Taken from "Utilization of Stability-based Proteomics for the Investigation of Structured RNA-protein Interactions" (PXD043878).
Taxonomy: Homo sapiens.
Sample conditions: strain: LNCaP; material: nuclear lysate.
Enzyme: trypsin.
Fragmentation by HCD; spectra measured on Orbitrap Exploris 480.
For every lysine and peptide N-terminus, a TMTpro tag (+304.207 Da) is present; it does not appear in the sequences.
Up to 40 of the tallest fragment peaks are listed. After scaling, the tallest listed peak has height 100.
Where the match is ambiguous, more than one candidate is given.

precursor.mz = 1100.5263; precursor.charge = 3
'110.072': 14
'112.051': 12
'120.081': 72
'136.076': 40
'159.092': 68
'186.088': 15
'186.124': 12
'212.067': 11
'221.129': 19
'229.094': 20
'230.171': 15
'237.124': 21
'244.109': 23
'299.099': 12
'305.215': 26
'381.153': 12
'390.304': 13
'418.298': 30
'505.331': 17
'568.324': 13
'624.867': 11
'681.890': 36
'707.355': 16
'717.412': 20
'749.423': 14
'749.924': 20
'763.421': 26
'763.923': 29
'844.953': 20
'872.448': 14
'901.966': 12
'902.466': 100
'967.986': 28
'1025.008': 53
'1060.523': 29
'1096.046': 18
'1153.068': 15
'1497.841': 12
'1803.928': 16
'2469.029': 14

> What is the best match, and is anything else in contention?
ISPDRVYINYYDMNAANVGWNNSTFA
Probability correct: 99%
Could also be: nothing close

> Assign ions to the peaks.
120.081 (immonium F); 136.076 (immonium Y); 159.092 (immonium W); 186.088 (internal NA); 229.094 (internal NN); 237.124 (y2+); 244.109 (internal GW); 305.215 (cleaved tag); 390.304 (a1+); 418.298 (b1+); 505.331 (b2+); 568.324 (b7++); 624.867 (b8++); 681.890 (b9++); 717.412 (b4+); 763.421 (b10++); 763.923 (b10++ isotope); 844.953 (b11++); 902.466 (b12++); 967.986 (b13++); 1025.008 (b14++); 1060.523 (b15++); 1096.046 (b16++); 1153.068 (b17++); 1803.928 (b12+)

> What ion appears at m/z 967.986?
The ion b13++ accounts for m/z 967.986: the first 13 residues (ISPDRVYINYYDM), charge 2+.

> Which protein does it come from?
Macrophage migration inhibitory factor (MIF, P14174), residues 90 to 115.